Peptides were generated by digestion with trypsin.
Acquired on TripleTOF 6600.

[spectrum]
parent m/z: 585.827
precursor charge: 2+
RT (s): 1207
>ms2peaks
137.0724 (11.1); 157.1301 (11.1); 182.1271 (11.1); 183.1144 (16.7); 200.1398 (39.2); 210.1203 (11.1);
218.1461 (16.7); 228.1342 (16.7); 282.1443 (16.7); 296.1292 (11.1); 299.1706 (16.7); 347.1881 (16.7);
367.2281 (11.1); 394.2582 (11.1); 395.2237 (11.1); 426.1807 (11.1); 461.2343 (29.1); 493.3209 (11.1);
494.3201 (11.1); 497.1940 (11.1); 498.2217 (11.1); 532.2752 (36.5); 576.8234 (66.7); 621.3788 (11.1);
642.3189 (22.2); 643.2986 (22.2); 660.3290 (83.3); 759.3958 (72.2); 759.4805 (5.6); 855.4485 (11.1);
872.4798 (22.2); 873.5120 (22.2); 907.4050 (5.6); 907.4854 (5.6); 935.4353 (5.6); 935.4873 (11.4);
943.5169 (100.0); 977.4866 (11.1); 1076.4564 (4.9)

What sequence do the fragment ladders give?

The neutral mass of the precursor (m/z 585.827, 2+) is 1169.639 Da.

y series (read from the C-terminus; start 19.018, water plus a proton):
y2 218.1461: +199.1283 = a gap that may be A + K (this step gives no order)
y3 347.1881: +129.0420 = E
y4 461.2343: +114.0462 = N
y5 532.2752: +71.0409 = A
y6 660.3290: +128.0538 = Q
y7 759.3958: +99.0668 = V
y8 872.4798: +113.0840 = L/I
y9 943.5169: +71.0371 = A
End of the y ladder to MH+: 227.13 = a gap that may be A + R, or L/I + N, or Q + V (this step gives no order)

b series from the N-terminal end, starting value H+ (1.007):
b2 228.1342: +227.1269 = a gap that may be A + R, or L/I + N, or Q + V (this step gives no order)
b3 299.1706: +71.0364 = A

Together the steps give [227.1269]ALVQANE[199.1283], with each open stretch written as its mass. Mass does not tell L from I, so L stands for either.

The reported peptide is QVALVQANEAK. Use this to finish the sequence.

- QV: calculated 227.127, observed 227.1269
- AK: calculated 199.132, observed 199.1283
Calculated mass 1169.640 Da; observed 1169.639 Da.

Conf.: confident, 99%
Fragment ions: a2 200.1398 | b2-18 210.1203 | y2 218.1461 | b2 228.1342 | b3-17 282.1443 | b3 299.1706 | y3 347.1881 | b4-17 395.2237 | y4 461.2343 | y5 532.2752 | precursor-18(2+) 576.8234 | y6-18 642.3189 | y6-17 643.2986 | y6 660.3290 | y7 759.3958 | y8-17 855.4485 | y8 872.4798 | b9-18 935.4873 | y9 943.5169